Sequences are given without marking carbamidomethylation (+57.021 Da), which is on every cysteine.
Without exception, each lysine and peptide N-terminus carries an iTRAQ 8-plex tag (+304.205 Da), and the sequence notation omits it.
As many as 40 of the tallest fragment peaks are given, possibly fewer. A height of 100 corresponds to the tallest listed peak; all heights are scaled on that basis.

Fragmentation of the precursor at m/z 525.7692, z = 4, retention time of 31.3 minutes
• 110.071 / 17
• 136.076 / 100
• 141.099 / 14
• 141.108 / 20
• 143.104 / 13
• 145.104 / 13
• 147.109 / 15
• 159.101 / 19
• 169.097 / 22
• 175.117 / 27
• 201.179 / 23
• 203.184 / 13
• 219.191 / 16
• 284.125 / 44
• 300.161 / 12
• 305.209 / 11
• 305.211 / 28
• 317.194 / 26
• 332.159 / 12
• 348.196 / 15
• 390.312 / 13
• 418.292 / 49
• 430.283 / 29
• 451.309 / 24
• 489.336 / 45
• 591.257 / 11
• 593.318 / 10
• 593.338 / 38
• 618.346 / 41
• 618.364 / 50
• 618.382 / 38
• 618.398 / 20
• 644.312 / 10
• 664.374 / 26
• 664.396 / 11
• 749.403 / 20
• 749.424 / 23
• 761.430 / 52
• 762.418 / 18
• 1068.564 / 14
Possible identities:
- LAEMPADSGYPAYLAAR - 0.99
Modifications: only the fixed ones
Chemical formula: C87[13C]7H146N23[15N]O28S
Bonds covered: 11 of 16
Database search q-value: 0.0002
From protein: V-type proton ATPase catalytic subunit A (Ahy_A04g021649, A0A445DLJ6)
Species: Arachis hypogaea
Order not shown by the fragments: P5-D7, S8-Y10
Fragment ions: [(175.12, "y1"), (317.19, "y3"), (159.10, "y3(2+)"), (430.28, "y4"), (593.34, "y5"), (664.37, "y6"), (761.43, "y7"), (1068.56, "y10"), (418.29, "b1"), (489.34, "b2"), (618.38, "b3"), (749.42, "b4"), (300.16, "y3-NH3"), (169.10, "PA internal"), (284.13, "PAD internal"), (332.16, "YPA internal"), (348.20, "AYL internal"), (136.08, "imm(Y)"), (305.21, "cleaved tag")]

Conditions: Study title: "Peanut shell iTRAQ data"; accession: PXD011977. The sample comes from Arachis hypogaea. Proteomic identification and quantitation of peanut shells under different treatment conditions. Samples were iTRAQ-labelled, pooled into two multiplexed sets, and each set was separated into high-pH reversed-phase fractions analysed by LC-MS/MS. The proteins were cleaved with trypsin. Mass spectrometer used: TripleTOF 5600.